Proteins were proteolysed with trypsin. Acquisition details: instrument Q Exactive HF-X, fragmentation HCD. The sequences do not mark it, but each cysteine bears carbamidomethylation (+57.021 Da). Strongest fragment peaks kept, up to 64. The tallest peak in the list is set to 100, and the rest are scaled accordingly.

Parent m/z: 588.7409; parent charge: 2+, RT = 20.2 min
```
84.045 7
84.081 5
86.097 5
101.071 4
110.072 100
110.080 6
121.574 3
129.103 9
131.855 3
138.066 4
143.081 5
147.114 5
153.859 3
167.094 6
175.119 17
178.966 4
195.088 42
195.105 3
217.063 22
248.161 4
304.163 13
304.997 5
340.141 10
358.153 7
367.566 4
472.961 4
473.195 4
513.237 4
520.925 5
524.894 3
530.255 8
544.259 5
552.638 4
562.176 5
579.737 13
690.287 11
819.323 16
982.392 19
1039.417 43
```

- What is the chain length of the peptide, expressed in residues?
  Its length is 9 residues.

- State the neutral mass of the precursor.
  M = (m/z − 1.00728) × 2 = 1175.467 Da.

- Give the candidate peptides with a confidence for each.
  - HGYECPEER | near certain, 99%

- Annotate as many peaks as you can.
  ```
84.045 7 [imm E-H2O]
84.081 5 [?]
86.097 5 [?]
101.071 4 [?]
110.072 100 [imm H]
110.080 6 [?]
121.574 3 [?]
129.103 9 [?]
131.855 3 [?]
138.066 4 [?]
143.081 5 [?]
147.114 5 [?]
153.859 3 [?]
167.094 6 [a_2]
175.119 17 [y_1]
178.966 4 [?]
195.088 42 [b_2]
195.105 3 [?]
217.063 22 [?]
248.161 4 [?]
304.163 13 [y_2]
304.997 5 [?]
340.141 10 [b_3-H2O]
358.153 7 [b_3]
367.566 4 [?]
472.961 4 [?]
473.195 4 [?]
513.237 4 [y_4-NH3]
520.925 5 [?]
524.894 3 [?]
530.255 8 [y_4]
544.259 5 [?]
552.638 4 [?]
562.176 5 [?]
579.737 13 [prec-H2O^2]
690.287 11 [y_5]
819.323 16 [y_6]
982.392 19 [y_7]
1039.417 43 [y_8]
```

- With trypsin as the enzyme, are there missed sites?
  Missed sites: 0.

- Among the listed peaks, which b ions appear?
  b2 and b3.